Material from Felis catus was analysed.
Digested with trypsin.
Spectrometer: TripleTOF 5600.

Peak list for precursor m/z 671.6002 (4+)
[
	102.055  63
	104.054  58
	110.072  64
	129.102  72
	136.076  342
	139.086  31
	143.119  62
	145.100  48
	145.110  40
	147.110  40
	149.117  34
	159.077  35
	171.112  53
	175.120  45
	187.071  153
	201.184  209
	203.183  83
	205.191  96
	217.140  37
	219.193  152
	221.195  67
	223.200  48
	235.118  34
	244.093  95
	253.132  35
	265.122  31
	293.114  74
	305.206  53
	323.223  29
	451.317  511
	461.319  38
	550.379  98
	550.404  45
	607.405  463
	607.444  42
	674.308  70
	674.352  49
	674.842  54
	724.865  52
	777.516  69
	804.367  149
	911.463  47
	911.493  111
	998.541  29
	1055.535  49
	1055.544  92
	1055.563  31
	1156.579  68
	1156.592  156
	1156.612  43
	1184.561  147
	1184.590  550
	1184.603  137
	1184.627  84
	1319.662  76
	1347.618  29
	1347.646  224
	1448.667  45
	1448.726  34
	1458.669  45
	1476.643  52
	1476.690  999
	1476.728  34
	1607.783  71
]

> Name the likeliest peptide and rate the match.
#1 [iTRAQ8plex]-RTGYESGEYEMLGEGLGVK[iTRAQ8plex] (high)

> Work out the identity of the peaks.
102.055 (immonium E) | 104.054 (immonium M) | 136.076 (immonium Y) | 143.119 (int. LG-CO) | 159.077 (int. TG) | 171.112 (int. LG) | 187.071 (int. GE) | 244.093 (int. GEG) | 293.114 (int. YE) | 451.317 (y1) | 461.319 (b1) | 550.379 (y2) | 607.405 (y3) | 777.516 (y5) | 804.367 (b11++) | 911.493 (b5) | 998.541 (b6) | 1055.544 (b7) | 1156.592 (a8) | 1184.590 (b8) | 1319.662 (a9) | 1347.646 (b9) | 1458.669 (b10-H2O) | 1476.690 (b10)

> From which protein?
Dynactin subunit 2 (DCTN2, A0ABI7YXV2), residues 80 to 98.

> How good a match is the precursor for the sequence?
Error in ppm: -2.5 (calculated m/z 671.6019).

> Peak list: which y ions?
y1, y2, y3 and y5.